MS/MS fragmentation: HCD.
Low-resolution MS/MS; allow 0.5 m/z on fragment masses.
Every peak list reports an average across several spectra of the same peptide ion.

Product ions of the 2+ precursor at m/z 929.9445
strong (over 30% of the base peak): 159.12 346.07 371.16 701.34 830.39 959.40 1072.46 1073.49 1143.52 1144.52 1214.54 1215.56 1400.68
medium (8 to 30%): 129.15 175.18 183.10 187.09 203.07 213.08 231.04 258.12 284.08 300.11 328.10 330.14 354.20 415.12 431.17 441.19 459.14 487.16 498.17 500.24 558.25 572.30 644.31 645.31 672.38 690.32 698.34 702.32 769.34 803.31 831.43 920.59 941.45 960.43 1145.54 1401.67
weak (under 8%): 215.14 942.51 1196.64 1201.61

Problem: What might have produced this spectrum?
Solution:
1) TEDLWAALEEGSGEPVR	almost certain

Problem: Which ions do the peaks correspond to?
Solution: imm(W) = 159.12; y1 = 175.18; a2 = 203.07; b2-H2O = 213.08; b2 = 231.04; b3-H2O = 328.10; b3 = 346.07; y3-NH3 = 354.20; y3 = 371.16; a4 = 431.17; b4-H2O = 441.19; b4 = 459.14; y4 = 500.24; y11++ = 572.30; y6 = 644.31; b5 = 645.31; b6-H2O = 698.34; y7 = 701.34; y7 M+1 = 702.32; b7-H2O = 769.34; y8 = 830.39; y8 M+1 = 831.43; y9-H2O = 941.45; y9-H2O M+1 = 942.51; y9 = 959.40; y9 M+1 = 960.43; y10 = 1072.46; y10 M+1 = 1073.49; y11 = 1143.52; y11 M+1 = 1144.52; y12-H2O = 1196.64; y12 = 1214.54; y13 = 1400.68; y13 M+1 = 1401.67

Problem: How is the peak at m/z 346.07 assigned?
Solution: The peak at m/z 346.07 is the ion b3, which here means the first 3 residues (TED), charge 1+.

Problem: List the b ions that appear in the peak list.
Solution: b2, b3, b4 and b5.

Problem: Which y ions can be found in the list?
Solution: y1, y3, y4, y6, y7, y8, y9, y10, y11, y12 and y13.